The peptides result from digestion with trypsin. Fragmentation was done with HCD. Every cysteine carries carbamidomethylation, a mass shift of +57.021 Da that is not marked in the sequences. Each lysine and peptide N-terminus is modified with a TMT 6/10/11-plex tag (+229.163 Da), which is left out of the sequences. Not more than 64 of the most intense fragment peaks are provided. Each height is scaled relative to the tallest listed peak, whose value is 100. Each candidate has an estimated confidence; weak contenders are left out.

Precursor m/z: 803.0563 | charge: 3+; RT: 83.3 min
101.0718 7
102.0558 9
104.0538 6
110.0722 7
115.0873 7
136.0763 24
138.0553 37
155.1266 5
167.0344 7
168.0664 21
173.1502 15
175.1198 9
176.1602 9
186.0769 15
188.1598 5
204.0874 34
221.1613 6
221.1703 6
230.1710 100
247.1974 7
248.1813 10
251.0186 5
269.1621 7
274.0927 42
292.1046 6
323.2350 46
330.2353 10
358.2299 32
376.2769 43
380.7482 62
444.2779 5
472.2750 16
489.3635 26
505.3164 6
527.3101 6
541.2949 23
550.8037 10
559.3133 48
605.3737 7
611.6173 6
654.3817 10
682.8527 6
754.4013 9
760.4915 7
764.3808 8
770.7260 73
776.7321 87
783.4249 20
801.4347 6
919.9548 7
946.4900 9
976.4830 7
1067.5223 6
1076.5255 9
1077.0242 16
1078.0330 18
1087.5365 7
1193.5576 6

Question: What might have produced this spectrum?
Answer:
1. QNS[Phospho]LEYMDQNDDRLK - highly likely
2. QNSLEY[Phospho]MDQNDDRLK - less likely
Same sequence; the site is what is uncertain.

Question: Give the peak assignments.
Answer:
ion	m/z
Imm-Q	101.0718
Imm-E	102.0558
Imm-M	104.0538
Imm-Y	136.0763
whole tag	230.1710
y3++	323.2350
a1	330.2353
b1	358.2299
y1	376.2769
y4++	380.7482
a2	444.2779
b2	472.2750
y2	489.3635
b3-H3PO4	541.2949
y7-NH3++	550.8037
y7++	559.3133
b4-H3PO4	654.3817
y4	760.4915
b5-H3PO4	783.4249
b6-H3PO4	946.4900
y14-H3PO4++	976.4830

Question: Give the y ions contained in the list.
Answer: y1, y2, y3, y4 and y7.

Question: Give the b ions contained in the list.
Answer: b1 and b2.

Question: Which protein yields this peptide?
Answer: Hepatic and glial cell adhesion molecule (Hepacam, Q640R3), residues 278 to 292.

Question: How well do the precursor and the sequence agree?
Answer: Calculated m/z 803.0504 implies an error of +7.4 ppm.